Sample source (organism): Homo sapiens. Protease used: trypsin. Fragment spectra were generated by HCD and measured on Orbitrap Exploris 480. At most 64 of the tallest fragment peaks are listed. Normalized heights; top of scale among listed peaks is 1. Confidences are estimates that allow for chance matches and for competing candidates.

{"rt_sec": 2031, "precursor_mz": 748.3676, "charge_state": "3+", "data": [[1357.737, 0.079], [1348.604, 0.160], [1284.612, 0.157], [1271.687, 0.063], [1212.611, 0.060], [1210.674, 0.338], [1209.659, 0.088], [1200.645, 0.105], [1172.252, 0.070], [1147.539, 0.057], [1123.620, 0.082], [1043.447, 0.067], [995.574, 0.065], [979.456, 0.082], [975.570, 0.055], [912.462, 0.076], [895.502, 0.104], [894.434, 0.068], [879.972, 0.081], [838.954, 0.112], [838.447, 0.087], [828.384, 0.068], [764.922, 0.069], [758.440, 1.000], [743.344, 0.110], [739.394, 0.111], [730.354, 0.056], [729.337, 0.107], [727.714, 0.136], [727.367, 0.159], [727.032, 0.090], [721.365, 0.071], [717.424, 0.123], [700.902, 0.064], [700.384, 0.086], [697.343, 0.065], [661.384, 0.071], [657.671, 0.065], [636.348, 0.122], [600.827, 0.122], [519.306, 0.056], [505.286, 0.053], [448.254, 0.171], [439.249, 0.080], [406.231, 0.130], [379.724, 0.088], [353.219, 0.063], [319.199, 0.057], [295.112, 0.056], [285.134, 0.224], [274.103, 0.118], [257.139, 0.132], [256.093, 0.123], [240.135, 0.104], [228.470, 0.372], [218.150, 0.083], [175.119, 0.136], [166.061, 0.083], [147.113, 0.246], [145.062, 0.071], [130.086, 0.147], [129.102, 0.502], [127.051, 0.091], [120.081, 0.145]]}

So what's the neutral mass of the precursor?
2242.081 Da, obtained as 3 × (m/z − 1.00728).

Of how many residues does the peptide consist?
21 amino acid residues.

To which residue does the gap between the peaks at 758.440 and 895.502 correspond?
Gap 137.062: histidine (H), residue mass 137.059.

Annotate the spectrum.
y(1) at 147.113, y(2) at 218.150, y(3) at 319.199, y(4) at 406.231, y(5) at 519.306, y(7) at 661.384, y(8) at 758.440, y(8) 2+ at 379.724, y(9) at 895.502, y(9) 2+ at 448.254, y(12) at 1200.645, y(12) 2+ at 600.827, y(13) at 1271.687, y(13) 2+ at 636.348, y(14) 2+ at 700.384, y(15) 2+ at 764.922, y(16) 2+ at 838.447, b(2) at 145.062, b(3) at 274.103, b(9) at 1043.447, b(12) at 1348.604, b(13) 2+ at 743.344, y(1)-H2O at 129.102, y(1)-NH3 at 130.086, y(9)-H2O 2+ at 439.249, b(2)-H2O at 127.051, b(3)-H2O at 256.093, b(9)-CH4SO at 979.456, b(11)-CH4SO at 1147.539, precursor-CH4SO 3+ at 727.032, int. APA at 240.135, int. FM(ox) at 295.112, int. PAAI at 353.219, immonium F at 120.081, precursor-CH4SO 3+ isotope at 727.367, y(16) 2+ isotope at 838.954

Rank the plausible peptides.
GSEFM(ox)FEKAPAHHPAAISTAK
Confidence: very high, 99%

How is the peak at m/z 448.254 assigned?
mz=448.254; ion=y(9) 2+; description=the last 9 residues (HPAAISTAK), charge 2+

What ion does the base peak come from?
For m/z 758.440, the assignment is y(8): the last 8 residues (PAAISTAK), charge 1+.